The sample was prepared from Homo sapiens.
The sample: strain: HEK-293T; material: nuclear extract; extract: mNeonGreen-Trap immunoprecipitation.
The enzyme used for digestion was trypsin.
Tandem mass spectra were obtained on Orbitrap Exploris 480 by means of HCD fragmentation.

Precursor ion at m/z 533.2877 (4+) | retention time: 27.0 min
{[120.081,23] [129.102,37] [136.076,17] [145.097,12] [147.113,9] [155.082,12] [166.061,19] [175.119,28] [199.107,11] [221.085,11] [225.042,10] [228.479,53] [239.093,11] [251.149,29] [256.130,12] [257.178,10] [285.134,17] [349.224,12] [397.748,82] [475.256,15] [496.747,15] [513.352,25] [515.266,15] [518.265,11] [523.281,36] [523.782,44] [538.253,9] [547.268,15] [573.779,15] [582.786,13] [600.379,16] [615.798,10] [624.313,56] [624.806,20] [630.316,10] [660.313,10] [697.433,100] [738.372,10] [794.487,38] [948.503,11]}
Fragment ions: 175.119 -> y1; 513.352 -> y4; 257.178 -> y4^2; 600.379 -> y5; 697.433 -> y6; 349.224 -> y6^2; 794.487 -> y7; 397.748 -> y7^2; 251.149 -> b2; 496.747 -> b9^2; 547.268 -> b10^2; 582.786 -> b11^2; 538.253 -> b10-H2O^2; 573.779 -> b11-H2O^2; 624.313 -> b12-H2O^2; 624.806 -> b12-NH3^2; 660.313 -> b13-NH3^2
What it could be: {"IHEKDPNSATATAPPSPLKR": 0.90}
Mods: none
Molecular formula: C92H152N28O30
Calculated monoisotopic mass: 2129.1229 Da
Cleavages seen: 9 of 19
Source protein: Ras-responsive element-binding protein 1 (RREB1, Q92766)
Location: 146-165
Species: Homo sapiens
Neutral mass: 2129.122 Da
Residues the ladder does not order: I1-H2, E3-A9, T12-A13, P17-K19